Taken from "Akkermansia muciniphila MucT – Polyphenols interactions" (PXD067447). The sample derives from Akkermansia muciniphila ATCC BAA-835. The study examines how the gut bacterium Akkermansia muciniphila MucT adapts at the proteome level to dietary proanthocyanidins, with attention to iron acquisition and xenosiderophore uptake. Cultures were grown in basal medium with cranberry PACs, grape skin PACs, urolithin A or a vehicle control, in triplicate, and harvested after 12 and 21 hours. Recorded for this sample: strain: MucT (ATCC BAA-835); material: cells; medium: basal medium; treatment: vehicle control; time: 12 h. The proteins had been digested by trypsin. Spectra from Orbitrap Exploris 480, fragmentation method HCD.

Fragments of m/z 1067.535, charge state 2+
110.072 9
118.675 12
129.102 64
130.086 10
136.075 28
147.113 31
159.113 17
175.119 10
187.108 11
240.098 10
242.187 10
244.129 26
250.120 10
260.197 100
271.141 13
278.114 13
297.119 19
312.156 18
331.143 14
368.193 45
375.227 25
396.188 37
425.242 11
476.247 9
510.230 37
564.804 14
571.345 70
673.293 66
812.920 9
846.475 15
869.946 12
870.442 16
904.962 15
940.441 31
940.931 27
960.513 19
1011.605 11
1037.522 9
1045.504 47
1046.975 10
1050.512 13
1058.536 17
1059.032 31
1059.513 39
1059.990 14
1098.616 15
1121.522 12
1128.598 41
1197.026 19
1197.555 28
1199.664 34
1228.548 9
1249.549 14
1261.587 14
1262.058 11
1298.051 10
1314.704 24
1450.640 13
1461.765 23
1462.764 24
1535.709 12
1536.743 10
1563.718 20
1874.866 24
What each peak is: 260.197 [y2]; 571.345 [y5]; 673.293 [b6]; 129.102 [y1-H2O]; 368.193 [a4]; 396.188 [b4]; 510.230 [b5]; 1199.664 [y11]; 147.113 [y1]; 1059.032 [prec-H2O++ 13C]; 136.075 [Y immonium]; 375.227 [y3]; 1314.704 [y12]; 1462.764 [y13 13C]; 1874.866 [b17]; 1461.765 [y13]; 1563.718 [b14]; 297.119 [b3]; 312.156 [int. PVD]; 1058.536 [prec-H2O++]; 870.442 [y15++ 13C]; 1098.616 [y10]; 278.114 [int. NY]; 1450.640 [b13]; 271.141 [int. GVN]; 869.946 [y15++]; 1011.605 [y9]; 425.242 [int. IPVD]; 240.098 [b2]; 250.120 [int. NY-CO]; 242.187 [y2-H2O]; 130.086 [y1-NH3]; 812.920 [y14++]
Best candidate: [Gln->pyro-Glu]-QQGVNYFDTSGNRIPVDLK
Conf.: 99%
Molecular formula: C94H144N26O31
Matched intensity: 62%
From protein: Sodium ion-translocating decarboxylase, beta subunit (Amuc_0204, B2UM99)
Residues: 198-216
Measured neutral mass: 2133.055 Da